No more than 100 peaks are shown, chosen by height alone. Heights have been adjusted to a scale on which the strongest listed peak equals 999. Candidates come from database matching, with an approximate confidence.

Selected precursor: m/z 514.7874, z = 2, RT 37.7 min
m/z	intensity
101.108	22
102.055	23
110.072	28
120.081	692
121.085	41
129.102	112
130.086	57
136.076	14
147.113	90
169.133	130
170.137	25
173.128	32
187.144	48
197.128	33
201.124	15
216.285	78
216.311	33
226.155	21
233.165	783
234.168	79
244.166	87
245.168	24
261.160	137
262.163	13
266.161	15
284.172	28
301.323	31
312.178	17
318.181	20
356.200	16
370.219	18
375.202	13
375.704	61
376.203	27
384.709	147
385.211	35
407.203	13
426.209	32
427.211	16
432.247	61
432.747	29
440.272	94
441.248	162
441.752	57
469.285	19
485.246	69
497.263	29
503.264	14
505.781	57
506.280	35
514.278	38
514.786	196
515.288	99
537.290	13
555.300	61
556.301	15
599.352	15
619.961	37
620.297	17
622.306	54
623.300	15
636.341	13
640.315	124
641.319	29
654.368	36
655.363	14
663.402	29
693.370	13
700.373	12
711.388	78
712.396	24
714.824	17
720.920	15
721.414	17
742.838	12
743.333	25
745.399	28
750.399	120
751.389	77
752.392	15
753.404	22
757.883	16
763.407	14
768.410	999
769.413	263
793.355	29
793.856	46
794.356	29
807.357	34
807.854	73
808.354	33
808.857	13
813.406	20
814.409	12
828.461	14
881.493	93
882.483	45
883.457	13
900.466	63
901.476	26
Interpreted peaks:
147.113	y1
284.172	y2
440.272	y3
555.300	y4
654.368	y5
711.388	y6
356.200	y6(2+)
768.410	y7
384.709	y7(2+)
881.493	y8
441.248	y8(2+)
261.160	b2
318.181	b3
375.202	b4
745.399	b7
129.102	y1-H2O
130.086	y1-NH3
266.161	y2-H2O
537.290	y4-H2O
750.399	y7-H2O
751.389	y7-NH3
375.704	y7-H2O(2+)
432.247	y8-H2O(2+)
233.165	a2
505.781	prec-H2O(2+)
514.786	prec(2+)
101.108	Imm-K
110.072	Imm-H
120.081	Imm-F
121.085	Imm-F iso1
234.168	a2 iso1
262.163	b2 iso1
376.203	y7-H2O(2+) iso1
385.211	y7(2+) iso1
432.747	y8-H2O(2+) iso1
441.752	y8(2+) iso1
506.280	prec-H2O(2+) iso1
515.288	prec(2+) iso1
556.301	y4 iso1
712.396	y6 iso1
752.392	y7-NH3 iso1
769.413	y7 iso1
Possible peptides:
  FLGGVDRHK 0.99
PTMs: none; Molecular formula: C46H73N15O12; Precursor error: +3.8 ppm; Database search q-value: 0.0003; Taxon: Mus musculus; Neutral mass: 1027.560 Da; Specificity: one end was not made by the enzyme

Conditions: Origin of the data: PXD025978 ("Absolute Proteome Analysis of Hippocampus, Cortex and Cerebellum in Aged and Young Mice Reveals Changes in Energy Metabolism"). This one is from Mus musculus. Sample conditions: strain: C57BL/10J; extract: SDS lysate, MED FASP LysC and trypsin digest. The protease used was trypsin. Data were collected with HCD fragmentation on Q Exactive HF.